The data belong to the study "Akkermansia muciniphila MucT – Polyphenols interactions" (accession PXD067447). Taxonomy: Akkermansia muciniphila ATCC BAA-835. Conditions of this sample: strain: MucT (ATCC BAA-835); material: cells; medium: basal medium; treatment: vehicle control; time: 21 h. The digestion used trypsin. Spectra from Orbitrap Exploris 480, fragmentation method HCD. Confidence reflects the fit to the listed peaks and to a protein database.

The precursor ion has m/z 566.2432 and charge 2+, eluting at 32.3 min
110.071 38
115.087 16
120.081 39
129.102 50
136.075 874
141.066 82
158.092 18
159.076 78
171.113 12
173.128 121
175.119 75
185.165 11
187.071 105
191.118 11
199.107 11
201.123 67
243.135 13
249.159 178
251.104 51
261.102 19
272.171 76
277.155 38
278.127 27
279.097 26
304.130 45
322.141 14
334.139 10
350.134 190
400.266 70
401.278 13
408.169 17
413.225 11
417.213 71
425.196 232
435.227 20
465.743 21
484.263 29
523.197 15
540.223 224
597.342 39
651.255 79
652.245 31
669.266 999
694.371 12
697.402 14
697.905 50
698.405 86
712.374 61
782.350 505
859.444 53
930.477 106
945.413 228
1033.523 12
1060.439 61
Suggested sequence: ADYIEDFCR
How sure: 99%
Runners-up: none in contention
Elemental formula: C49H70N12O17S | Precursor mass error: +1.4 ppm | Matched intensity: 77% | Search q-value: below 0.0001 | From protein: Superoxide dismutase (Amuc_1592, B2ULM5) | Taxon: Akkermansia muciniphila | Neutral mass: 1130.472 Da | Residues the ladder does not order: none
Peak assignments: y(1) (175.119); y(2) (278.127); y(3) (425.196); y(4) (540.223); y(5) (669.266); y(6) (782.350); y(7) (945.413); y(8) (1060.439); b(2) (187.071); b(3) (350.134); y(1)-NH3 (158.092); y(2)-NH3 (261.102); y(3)-NH3 (408.169); y(4)-NH3 (523.197); y(5)-H2O (651.255); y(5)-NH3 (652.245); a(2) (159.076); a(3) (322.141); internal-IE (243.135); internal-YI-CO (249.159); internal-DY-CO (251.104); internal-YI (277.155); internal-DY (279.097); immonium F (120.081); immonium Y (136.075)